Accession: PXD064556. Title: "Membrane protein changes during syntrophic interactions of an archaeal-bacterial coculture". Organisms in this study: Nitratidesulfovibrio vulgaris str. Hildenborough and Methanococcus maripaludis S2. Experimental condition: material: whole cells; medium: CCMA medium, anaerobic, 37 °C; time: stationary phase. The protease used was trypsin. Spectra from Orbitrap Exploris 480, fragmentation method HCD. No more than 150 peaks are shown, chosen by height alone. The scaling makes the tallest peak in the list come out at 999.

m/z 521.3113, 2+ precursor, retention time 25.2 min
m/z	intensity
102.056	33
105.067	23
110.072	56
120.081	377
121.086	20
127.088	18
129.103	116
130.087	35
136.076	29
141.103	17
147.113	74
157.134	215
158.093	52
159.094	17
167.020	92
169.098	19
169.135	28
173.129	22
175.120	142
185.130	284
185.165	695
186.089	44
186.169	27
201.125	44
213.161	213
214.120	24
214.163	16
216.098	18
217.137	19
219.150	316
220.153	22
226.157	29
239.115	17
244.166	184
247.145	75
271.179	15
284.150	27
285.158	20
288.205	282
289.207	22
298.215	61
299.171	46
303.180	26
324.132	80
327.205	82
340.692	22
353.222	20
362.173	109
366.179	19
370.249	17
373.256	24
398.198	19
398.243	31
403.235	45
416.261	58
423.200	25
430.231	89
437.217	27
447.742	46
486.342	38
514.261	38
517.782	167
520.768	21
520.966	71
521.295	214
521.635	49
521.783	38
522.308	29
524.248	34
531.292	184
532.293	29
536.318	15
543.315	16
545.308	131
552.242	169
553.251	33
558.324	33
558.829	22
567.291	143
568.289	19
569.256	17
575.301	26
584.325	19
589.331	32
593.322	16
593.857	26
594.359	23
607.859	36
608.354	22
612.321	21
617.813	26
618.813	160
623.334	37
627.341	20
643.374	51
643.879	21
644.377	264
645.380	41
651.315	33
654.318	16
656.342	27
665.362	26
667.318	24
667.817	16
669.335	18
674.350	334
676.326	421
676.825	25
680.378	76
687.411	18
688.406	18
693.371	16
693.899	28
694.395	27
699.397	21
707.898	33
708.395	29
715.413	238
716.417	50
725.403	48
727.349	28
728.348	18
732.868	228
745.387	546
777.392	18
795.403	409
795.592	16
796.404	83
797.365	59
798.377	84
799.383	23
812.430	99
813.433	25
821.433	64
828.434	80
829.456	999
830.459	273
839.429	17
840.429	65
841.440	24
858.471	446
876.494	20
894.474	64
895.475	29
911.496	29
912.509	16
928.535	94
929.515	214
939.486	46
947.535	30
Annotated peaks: 158.093 -> y1-NH3; 175.120 -> y1; 185.165 -> a2; 186.169 -> a2 iso1; 213.161 -> b2; 214.163 -> b2 iso1; 271.179 -> y2-NH3; 285.158 -> internal VNA; 288.205 -> y2; 289.207 -> y2 iso1; 299.171 -> internal NAL; 327.205 -> b3; 370.249 -> a4; 398.243 -> b4; 403.235 -> y3; 514.261 -> y4-NH3; 531.292 -> y4; 532.293 -> y4 iso1; 644.377 -> y5; 645.380 -> y5 iso1; 715.413 -> y6; 716.417 -> y6 iso1; 812.430 -> y7-NH3; 813.433 -> y7-NH3 iso1; 829.456 -> y7; 830.459 -> y7 iso1; 911.496 -> y8-NH3; 928.535 -> y8
Call: LVNALQDIR
How sure: confident
Modifications: none; Molecular formula: C45H80N14O14; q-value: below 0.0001; Source protein: DNA-directed RNA polymerase subunit Rpo1N (rpoA1, Q6LXI8); Species: Methanococcus maripaludis; Neutral mass: 1040.608 Da; Residues the ladder does not order: none
Apparently also in the isolation window: LALAEELQR (2+), giving 185.130 -> b2; 298.215 -> b3; 303.180 -> y2; 416.261 -> y3; 545.308 -> y4; 627.341 -> b6; 674.350 -> y5; 745.387 -> y6; 858.471 -> y7; 929.515 -> y8